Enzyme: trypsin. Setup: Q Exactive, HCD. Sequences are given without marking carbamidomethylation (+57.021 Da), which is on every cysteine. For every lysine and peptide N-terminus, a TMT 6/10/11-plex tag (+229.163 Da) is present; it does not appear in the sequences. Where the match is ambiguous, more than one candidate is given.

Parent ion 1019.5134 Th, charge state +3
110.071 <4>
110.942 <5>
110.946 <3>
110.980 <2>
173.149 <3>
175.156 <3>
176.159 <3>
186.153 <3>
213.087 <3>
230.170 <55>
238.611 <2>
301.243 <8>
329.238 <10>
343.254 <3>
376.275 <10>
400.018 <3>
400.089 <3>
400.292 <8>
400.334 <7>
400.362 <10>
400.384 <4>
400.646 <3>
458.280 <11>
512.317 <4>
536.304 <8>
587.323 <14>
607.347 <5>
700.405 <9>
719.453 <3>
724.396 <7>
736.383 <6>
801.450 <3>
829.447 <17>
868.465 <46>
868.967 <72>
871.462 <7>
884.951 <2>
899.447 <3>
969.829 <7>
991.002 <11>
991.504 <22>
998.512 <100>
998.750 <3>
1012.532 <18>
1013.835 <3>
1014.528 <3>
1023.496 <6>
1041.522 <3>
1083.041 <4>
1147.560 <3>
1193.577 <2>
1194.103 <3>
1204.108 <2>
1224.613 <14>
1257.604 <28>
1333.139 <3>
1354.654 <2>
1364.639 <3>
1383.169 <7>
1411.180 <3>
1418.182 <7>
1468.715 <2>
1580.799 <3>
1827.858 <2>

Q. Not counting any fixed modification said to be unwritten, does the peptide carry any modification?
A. Yes, report oxidation on M6.

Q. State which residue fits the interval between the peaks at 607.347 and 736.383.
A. Gap 129.036: glutamate (E), residue mass 129.043.

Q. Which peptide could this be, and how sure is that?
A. VEELEM[Oxidation]TEDIRLEPDLYEACK
How sure: firm
Runners-up: none found

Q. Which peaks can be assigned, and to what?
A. y1 = 376.275; y2 = 536.304; y3 = 607.347; y4 = 736.383; y5 = 899.447; y6 = 1012.532; y8 = 1224.613; y12++ = 868.465; y20++ = 1364.639; b1 = 329.238; b2 = 458.280; b3 = 587.323; b4 = 700.405; b5 = 829.447; b9-CH4SO = 1257.604; a1 = 301.243; a5 = 801.450; precursor-NH3+++ = 1013.835; internal-IRLE = 512.317; cleaved tag = 230.170; y12++ iso1 = 868.967

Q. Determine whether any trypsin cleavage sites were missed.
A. Total missed: 1 (after R11).

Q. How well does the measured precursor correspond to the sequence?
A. The theoretical value, m/z 1019.5118, yields a relative error of +1.6 ppm.